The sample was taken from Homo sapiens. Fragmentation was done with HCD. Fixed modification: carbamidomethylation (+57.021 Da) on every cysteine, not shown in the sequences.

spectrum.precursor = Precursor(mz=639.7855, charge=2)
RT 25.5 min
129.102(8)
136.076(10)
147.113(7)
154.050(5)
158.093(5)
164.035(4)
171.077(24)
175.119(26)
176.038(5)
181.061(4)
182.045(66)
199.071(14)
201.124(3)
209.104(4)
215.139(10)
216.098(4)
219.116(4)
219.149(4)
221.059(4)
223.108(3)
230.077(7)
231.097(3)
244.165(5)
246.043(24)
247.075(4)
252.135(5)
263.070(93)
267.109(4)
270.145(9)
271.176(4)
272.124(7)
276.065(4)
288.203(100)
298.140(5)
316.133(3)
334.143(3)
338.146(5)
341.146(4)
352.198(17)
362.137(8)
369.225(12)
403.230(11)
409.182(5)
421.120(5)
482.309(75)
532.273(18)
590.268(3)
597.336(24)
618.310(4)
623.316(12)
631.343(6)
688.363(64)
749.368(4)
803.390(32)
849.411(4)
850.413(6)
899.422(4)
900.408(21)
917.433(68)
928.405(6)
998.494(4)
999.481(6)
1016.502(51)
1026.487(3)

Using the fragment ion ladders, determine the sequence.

The neutral mass calculated from the precursor m/z 639.7855 and charge 2+ is 1277.556 Da.

y ions in order from the C-terminus, measured from water plus a proton (19.018):
y1 175.119: +156.101 = R
y2 288.203: +113.084 = L/I
y3 403.230: +115.027 = D
y4 532.273: +129.043 = E
y5 631.343: +99.070 = V
y6 688.363: +57.020 = G
y7 803.390: +115.027 = D
y8 917.433: +114.043 = N
y9 1016.502: +99.069 = V
MH+ minus the last y ion: 262.06 = a gap, perhaps D + M(+15.99), or M + M

b fragments, read from the N-terminus, starting with one proton (1.007):
b2 263.070: +262.063 = a gap, perhaps D + M(+15.99), or M + M
b3 362.137: +99.067 = V

These singly charged ions give only part of the sequence: [gap 262.063]VNDGVEDLR. Leu and Ile weigh the same, so both are written L.

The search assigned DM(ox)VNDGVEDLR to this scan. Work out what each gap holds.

262.063 Da is DM(ox), whose residues add up to 262.062.
Its calculated mass is 1277.556 Da, and the precursor gives 1277.556.

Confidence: confident, 99%
Matched peaks: 158.09 (y1-17), 175.12 (y1), 199.07 (b2-64), 230.08 (internal ND), 263.07 (b2), 271.18 (y2-17), 272.12 (internal DGV), 288.20 (y2), 298.14 (b3-64), 334.14 (a3), 362.14 (b3), 403.23 (y3), 532.27 (y4), 631.34 (y5), 688.36 (y6), 803.39 (y7), 899.42 (y8-18), 900.41 (y8-17), 917.43 (y8), 998.49 (y9-18), 999.48 (y9-17), 1016.50 (y9)